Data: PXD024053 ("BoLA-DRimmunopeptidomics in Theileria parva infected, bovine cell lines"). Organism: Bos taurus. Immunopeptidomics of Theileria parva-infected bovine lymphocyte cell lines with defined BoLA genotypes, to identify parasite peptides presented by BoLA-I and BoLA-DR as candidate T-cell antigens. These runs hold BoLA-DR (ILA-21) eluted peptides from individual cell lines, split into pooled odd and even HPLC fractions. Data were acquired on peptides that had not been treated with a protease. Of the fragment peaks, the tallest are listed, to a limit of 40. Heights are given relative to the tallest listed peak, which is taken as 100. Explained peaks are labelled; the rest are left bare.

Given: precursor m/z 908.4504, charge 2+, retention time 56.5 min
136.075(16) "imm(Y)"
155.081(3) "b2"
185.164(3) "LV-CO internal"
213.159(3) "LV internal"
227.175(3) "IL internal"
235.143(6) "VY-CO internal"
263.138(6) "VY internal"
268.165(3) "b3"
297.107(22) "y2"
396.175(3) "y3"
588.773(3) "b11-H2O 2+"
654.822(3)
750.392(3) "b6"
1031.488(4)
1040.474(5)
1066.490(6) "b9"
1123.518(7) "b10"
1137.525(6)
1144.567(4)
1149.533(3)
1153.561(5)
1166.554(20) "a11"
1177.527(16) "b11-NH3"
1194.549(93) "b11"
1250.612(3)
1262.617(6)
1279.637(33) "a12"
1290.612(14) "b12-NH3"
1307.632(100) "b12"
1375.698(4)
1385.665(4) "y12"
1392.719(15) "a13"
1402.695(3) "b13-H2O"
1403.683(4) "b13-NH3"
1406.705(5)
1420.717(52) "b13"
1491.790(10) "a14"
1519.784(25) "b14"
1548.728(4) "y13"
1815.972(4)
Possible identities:
  GPIYYRDSNGAILVYD (0.99)
Modifications: none
Formula: C83H122N20O26
Error: +1.3 ppm
Share of listed intensity explained: 90%
Bonds covered: 10 of 15
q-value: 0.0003
Source protein: Ras-related protein Rab-21 (RAB21, Q17R06)
Protein's organism: Bos taurus
Residues the ladder does not order: G1-P2, Y5-R6, D7-N9, Y15-D16